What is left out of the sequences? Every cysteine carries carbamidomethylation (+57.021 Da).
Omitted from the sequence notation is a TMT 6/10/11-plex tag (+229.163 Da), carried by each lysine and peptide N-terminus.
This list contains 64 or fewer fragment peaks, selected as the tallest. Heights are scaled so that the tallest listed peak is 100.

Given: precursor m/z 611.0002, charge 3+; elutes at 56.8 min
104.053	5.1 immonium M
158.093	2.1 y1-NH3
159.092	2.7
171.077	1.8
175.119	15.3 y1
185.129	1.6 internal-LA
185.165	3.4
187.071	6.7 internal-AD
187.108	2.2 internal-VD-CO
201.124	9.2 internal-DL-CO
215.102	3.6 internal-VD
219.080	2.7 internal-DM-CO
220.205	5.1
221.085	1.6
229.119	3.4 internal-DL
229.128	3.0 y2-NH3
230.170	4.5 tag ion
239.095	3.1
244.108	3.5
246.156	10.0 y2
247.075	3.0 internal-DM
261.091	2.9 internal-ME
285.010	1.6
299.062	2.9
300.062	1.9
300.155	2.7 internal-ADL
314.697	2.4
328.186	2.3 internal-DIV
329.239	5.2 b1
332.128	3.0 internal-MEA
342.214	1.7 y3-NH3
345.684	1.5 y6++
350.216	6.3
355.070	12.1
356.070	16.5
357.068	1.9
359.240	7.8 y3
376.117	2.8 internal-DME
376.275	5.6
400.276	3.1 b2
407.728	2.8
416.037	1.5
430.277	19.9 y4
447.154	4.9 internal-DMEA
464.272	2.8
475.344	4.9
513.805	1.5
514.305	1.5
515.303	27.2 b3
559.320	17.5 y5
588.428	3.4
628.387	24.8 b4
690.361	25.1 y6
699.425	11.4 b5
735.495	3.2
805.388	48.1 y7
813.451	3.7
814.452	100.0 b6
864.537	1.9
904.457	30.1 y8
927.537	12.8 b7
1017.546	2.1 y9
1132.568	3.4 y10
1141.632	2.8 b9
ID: VADLADIVDMEAIAR [99%]
PTMs: only the fixed ones | Calculated monoisotopic mass: 1829.9760 Da | Bond coverage: 14 of 14 | Order not fixed by the main ion series: none

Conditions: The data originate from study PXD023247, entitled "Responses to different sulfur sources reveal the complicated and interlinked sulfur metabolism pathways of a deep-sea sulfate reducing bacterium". Sample species: Oceanidesulfovibrio marinus. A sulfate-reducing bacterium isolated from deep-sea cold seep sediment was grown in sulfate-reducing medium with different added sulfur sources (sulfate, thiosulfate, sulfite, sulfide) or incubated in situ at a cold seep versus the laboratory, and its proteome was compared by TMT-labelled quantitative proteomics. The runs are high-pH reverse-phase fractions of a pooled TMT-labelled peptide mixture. The protease here was trypsin. Spectra were recorded on Q Exactive Plus using HCD fragmentation.